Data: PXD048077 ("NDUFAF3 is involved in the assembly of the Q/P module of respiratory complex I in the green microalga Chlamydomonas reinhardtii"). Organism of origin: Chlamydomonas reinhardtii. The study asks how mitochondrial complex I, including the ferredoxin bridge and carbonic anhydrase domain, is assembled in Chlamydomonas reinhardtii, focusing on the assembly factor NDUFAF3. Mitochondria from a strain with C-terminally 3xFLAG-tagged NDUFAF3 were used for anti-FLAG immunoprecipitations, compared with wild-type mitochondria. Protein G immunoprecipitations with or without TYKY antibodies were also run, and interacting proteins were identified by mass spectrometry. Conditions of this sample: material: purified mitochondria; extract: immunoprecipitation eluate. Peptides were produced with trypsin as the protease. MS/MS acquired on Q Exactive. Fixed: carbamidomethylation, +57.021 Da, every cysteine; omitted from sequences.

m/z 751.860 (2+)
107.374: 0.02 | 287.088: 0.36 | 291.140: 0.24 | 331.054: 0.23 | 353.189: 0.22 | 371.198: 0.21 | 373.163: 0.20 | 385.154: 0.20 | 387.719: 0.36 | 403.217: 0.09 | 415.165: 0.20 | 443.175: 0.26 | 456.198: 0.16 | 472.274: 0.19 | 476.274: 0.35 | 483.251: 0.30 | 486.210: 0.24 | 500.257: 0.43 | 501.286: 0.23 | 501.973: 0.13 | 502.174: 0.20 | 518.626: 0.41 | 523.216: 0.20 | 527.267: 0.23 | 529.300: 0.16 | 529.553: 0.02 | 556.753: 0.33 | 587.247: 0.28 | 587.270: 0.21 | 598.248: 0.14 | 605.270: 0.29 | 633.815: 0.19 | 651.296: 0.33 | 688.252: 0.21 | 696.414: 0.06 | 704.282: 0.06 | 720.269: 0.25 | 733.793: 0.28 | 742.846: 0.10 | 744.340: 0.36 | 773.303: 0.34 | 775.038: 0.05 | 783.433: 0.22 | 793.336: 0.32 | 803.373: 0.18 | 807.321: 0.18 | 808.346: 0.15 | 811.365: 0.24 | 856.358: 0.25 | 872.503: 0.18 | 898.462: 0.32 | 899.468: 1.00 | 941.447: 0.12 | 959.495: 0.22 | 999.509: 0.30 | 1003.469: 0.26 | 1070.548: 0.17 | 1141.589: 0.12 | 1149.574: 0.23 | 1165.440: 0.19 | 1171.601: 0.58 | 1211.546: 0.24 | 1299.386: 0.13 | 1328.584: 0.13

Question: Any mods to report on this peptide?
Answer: No, there is none to report.

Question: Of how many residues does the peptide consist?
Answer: It has 14 residues.

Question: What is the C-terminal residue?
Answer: R, arginine.

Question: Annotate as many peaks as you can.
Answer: {"696.414": "y6", "783.433": "y7 +S", "898.462": "y8 +D", "999.509": "y9 +T", "500.257": "y9²⁺", "1070.548": "y10 +A", "1171.601": "y11 +T", "605.270": "b6", "807.321": "b8 +DS", "1328.584": "b13", "483.251": "y4-NH3", "527.267": "y10-NH3²⁺", "415.165": "b4-H2O", "486.210": "b5-H2O", "587.247": "b6-H2O", "742.846": "precursor-H2O²⁺"}

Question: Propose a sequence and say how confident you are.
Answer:
1. EAMTATDSPVPVER	very strong, 99%

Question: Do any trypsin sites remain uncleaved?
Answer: No, none.

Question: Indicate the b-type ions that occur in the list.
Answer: b6, b8 and b13.

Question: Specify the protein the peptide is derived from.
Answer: Uncharacterized protein (CHLRE_10g459950v5, A0A2K3DBT8), residues 286 to 299.

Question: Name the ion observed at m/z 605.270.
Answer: The signal at m/z 605.270 is annotated b6: the first 6 residues (EAMTAT), charge 1+.